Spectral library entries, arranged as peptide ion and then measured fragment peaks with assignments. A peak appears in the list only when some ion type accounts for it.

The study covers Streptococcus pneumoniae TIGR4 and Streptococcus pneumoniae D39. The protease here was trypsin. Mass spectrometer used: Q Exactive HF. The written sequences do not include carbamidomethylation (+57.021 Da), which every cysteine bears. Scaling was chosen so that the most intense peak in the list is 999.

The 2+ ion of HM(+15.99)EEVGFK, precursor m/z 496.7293
72.082=72 (immonium V)
84.081=346 (immonium K-NH3)
110.072=999 (immonium H)
120.081=381 (immonium F)
129.102=665 (y1-H2O)
130.089=381 (y1-NH3)
147.113=371 (y1)
221.102=106 (b2-CH4SO)
285.096=67 (b2)
294.182=114 (y2)
351.203=117 (y3)
450.270=110 (y4)
464.727=254 (prec-CH4SO^2)
635.276=55 (b6-CH4SO)
708.352=62 (y6)
ID confidence: 0.99